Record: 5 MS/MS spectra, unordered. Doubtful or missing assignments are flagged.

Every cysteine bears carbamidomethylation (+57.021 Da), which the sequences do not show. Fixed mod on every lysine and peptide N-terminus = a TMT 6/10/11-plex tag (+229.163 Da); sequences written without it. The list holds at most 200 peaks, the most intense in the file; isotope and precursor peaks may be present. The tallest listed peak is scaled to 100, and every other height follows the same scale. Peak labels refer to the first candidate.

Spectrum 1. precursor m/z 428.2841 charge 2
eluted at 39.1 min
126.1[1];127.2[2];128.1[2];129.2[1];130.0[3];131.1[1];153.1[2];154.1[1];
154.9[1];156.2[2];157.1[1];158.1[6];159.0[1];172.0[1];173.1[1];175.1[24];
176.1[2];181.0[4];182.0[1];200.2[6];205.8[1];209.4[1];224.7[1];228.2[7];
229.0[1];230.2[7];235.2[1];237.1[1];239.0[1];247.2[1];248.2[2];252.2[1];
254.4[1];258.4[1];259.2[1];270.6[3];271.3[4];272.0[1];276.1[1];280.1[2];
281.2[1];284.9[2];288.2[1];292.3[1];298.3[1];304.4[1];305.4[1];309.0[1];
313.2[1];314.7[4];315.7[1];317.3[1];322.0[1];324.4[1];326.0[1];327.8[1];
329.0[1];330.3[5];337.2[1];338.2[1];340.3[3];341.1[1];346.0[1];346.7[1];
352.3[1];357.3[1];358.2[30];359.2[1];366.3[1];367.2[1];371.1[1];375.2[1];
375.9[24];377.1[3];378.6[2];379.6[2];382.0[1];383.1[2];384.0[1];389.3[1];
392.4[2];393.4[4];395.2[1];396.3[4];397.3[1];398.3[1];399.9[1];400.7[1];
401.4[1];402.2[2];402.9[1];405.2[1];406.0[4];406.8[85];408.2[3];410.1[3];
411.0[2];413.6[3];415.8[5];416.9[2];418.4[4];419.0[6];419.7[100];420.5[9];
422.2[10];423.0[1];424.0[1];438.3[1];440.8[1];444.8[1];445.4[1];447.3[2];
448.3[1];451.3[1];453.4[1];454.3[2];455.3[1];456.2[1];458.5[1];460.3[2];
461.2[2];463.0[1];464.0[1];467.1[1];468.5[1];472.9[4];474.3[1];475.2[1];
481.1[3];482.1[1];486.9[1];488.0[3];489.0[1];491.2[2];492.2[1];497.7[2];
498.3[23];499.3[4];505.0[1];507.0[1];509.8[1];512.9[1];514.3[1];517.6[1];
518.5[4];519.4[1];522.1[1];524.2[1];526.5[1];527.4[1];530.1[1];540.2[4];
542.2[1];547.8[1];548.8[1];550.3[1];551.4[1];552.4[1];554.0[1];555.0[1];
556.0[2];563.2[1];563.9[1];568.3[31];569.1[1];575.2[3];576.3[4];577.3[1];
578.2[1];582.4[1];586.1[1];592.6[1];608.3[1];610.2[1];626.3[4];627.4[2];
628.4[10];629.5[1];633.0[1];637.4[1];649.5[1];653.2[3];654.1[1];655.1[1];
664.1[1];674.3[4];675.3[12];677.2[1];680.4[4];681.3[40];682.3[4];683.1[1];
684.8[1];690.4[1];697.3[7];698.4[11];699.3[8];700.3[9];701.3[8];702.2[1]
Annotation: none
Interpretation: no peptide assigned
Precursor neutral mass: 854.554 Da

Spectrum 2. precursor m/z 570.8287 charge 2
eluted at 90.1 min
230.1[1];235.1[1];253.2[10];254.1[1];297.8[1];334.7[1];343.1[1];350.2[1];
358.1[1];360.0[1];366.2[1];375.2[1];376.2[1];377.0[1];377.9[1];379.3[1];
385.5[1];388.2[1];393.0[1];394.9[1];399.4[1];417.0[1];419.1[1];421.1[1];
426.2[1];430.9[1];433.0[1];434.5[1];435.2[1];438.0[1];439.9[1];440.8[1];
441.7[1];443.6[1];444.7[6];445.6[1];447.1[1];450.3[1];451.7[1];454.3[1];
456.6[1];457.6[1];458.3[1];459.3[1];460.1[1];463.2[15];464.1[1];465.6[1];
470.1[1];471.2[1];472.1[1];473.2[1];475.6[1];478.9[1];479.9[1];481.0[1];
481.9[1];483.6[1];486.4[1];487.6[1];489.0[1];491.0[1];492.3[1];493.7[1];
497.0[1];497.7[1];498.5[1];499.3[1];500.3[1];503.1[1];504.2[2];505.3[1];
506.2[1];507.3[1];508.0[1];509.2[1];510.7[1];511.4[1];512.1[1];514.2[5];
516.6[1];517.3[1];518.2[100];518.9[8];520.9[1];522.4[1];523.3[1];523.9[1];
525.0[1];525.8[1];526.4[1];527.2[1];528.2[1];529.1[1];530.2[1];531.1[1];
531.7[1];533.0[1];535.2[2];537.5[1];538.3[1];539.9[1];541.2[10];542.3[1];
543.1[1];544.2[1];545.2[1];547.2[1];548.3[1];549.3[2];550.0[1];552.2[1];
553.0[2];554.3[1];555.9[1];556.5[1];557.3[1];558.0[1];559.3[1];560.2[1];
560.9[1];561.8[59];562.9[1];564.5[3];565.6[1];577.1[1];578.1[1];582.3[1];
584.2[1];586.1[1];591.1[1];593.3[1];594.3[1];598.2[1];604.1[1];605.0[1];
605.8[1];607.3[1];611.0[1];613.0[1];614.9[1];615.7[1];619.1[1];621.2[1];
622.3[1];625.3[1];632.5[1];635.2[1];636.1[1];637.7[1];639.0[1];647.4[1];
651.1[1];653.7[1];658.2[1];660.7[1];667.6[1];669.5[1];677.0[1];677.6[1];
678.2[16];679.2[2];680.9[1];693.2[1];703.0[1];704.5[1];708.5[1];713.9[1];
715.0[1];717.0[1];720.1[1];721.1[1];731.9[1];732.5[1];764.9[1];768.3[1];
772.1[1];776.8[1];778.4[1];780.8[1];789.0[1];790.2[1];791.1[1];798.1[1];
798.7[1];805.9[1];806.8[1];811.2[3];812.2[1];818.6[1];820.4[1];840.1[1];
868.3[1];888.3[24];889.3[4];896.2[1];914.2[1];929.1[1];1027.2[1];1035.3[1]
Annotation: none
Interpretation: none found
Precursor neutral mass: 1139.643 Da

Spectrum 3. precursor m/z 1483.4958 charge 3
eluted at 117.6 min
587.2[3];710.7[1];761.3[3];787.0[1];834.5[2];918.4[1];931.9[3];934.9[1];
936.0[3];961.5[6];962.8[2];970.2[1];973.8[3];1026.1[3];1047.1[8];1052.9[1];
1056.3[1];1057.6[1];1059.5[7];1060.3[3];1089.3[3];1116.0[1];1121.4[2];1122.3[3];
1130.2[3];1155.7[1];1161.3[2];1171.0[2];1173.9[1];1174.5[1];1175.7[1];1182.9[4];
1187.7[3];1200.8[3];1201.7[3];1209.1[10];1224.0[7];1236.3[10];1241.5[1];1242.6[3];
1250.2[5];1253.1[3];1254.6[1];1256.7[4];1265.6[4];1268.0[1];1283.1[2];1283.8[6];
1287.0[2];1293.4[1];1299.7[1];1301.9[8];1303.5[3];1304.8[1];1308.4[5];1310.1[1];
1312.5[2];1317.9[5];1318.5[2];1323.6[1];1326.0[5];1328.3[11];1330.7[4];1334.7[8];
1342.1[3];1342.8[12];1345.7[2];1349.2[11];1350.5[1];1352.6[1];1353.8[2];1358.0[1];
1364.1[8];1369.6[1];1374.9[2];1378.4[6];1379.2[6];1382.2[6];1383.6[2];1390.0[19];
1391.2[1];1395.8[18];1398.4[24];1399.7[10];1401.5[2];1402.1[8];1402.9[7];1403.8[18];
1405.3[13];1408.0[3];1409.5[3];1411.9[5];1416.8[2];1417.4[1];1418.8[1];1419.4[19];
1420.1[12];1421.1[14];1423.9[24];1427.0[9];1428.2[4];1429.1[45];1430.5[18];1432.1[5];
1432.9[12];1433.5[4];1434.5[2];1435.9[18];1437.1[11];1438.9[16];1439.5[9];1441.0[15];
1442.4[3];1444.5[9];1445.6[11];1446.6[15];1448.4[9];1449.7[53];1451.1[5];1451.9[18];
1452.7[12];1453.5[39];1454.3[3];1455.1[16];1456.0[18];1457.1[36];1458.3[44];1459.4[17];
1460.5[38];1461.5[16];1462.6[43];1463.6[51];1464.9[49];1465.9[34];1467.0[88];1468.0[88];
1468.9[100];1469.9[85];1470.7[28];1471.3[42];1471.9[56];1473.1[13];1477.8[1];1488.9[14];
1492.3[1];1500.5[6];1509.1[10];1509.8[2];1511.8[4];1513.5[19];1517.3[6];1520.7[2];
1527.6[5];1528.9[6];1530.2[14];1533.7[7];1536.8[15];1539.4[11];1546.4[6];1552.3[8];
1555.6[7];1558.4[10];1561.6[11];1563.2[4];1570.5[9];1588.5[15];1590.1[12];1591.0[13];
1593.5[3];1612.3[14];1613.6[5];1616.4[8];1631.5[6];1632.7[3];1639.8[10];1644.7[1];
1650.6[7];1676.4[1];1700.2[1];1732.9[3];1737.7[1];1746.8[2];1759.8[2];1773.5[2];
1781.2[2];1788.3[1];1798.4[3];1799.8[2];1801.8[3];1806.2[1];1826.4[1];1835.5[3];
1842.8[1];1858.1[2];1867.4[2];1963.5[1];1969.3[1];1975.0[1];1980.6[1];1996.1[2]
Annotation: none
Interpretation: not identified
Precursor neutral mass: 4447.466 Da

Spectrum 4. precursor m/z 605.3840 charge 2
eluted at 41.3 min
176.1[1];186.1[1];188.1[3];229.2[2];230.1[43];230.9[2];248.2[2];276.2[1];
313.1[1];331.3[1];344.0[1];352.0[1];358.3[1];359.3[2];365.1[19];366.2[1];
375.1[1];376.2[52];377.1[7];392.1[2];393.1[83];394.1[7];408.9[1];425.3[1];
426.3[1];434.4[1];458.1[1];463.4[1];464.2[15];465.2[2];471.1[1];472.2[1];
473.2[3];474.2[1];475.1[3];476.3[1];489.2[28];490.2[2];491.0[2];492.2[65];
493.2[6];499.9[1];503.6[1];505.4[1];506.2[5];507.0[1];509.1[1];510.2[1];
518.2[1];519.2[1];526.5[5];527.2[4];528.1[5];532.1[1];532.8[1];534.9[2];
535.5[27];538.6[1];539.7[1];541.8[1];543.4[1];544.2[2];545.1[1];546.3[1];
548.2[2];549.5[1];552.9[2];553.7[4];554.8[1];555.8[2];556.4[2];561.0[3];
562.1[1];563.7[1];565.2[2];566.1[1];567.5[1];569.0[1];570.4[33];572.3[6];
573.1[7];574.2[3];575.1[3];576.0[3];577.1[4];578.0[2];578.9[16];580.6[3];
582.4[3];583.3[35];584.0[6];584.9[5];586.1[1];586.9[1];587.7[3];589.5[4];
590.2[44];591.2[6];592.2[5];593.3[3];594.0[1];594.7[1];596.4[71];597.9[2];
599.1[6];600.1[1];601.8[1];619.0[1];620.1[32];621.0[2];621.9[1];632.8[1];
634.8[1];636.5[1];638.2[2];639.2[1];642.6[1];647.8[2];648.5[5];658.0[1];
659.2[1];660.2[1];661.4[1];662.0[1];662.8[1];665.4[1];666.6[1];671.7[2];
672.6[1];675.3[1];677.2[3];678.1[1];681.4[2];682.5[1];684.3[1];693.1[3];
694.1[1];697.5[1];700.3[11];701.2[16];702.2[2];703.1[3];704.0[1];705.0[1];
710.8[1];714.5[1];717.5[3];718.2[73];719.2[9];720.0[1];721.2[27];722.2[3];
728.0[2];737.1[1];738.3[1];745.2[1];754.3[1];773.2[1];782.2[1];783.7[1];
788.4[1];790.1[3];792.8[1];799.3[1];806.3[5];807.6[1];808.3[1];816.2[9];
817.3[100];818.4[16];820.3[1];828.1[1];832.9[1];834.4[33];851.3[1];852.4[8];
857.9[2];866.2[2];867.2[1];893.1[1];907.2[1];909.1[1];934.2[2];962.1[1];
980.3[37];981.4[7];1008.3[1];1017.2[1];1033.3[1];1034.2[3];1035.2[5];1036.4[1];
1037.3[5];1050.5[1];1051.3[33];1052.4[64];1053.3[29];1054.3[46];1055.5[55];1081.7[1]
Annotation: none
Interpretation: unassigned
Precursor neutral mass: 1208.753 Da

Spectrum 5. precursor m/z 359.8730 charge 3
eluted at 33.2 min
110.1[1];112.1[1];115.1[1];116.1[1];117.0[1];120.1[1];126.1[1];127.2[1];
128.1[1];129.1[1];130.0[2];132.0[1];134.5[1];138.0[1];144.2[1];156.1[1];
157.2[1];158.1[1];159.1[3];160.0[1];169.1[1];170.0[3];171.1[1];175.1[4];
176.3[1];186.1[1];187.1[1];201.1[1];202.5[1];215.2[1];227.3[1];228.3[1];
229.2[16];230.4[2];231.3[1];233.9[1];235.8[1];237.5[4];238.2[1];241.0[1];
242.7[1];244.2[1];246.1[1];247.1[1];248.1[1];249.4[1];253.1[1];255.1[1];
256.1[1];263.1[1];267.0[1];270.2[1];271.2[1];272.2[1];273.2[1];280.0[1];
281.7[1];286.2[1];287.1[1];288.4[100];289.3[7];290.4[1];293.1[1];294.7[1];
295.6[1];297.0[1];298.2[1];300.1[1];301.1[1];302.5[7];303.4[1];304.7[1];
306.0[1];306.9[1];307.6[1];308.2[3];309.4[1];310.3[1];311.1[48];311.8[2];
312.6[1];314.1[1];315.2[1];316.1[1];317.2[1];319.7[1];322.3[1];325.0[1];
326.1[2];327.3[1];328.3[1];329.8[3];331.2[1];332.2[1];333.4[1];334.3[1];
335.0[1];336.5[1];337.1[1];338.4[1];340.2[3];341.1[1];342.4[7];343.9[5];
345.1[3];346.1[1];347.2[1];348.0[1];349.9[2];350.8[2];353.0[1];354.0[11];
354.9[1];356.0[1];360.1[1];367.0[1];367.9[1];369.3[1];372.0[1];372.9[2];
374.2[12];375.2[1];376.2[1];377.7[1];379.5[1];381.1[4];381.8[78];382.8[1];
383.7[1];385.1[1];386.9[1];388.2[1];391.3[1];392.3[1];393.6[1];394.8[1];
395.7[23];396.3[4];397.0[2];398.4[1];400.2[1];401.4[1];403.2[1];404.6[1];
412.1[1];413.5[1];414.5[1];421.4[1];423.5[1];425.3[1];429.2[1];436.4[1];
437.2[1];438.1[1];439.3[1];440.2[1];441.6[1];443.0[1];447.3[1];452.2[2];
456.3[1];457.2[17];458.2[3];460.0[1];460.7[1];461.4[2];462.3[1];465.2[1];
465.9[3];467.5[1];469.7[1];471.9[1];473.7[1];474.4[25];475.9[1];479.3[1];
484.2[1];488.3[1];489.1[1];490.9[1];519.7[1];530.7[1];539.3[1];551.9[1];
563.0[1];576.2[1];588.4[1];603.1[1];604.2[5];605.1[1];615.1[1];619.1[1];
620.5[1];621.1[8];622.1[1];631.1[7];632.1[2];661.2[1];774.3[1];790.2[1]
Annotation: none
Interpretation: none found
Precursor neutral mass: 1076.597 Da

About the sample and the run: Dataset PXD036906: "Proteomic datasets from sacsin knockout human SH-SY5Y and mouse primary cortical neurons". Species: Mus musculus. Digestion enzyme: trypsin. Fragmentation method: CID. Low-resolution MS/MS; allow 0.5 m/z on fragment masses.